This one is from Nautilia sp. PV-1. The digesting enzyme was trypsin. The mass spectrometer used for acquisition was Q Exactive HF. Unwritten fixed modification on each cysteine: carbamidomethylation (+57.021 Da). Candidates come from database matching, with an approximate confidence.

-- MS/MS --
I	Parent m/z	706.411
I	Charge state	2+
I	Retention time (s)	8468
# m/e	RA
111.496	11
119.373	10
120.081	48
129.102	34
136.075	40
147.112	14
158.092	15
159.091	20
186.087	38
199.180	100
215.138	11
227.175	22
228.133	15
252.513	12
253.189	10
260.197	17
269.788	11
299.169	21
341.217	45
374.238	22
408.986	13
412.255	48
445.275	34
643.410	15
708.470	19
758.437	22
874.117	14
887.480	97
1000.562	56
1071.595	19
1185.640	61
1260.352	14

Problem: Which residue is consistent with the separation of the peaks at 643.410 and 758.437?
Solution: The separation is 115.027, consistent with aspartate (D) at residue mass 115.027.

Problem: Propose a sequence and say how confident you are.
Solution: LINAIEDVVANIK 99%

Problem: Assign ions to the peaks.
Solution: 147.112 [y1]; 260.197 [y2]; 374.238 [y3]; 445.275 [y4]; 643.410 [y6]; 758.437 [y7]; 887.480 [y8]; 1000.562 [y9]; 1071.595 [y10]; 1185.640 [y11]; 227.175 [b2]; 341.217 [b3]; 412.255 [b4]; 129.102 [y1-H2O]; 199.180 [a2]; 158.092 [int. NA-CO]; 186.087 [int. NA]; 228.133 [int. IN]; 299.169 [int. INA]

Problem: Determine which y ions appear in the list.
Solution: y1, y2, y3, y4, y6, y7, y8, y9, y10 and y11.

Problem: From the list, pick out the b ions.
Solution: b2, b3 and b4.

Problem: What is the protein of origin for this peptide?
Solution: Recombination protein RecR (recR, B9L9M2, Nautilia profundicola), residues 42 to 54.

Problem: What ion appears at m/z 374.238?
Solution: The signal at m/z 374.238 is annotated y3: the last 3 residues (NIK), charge 1+.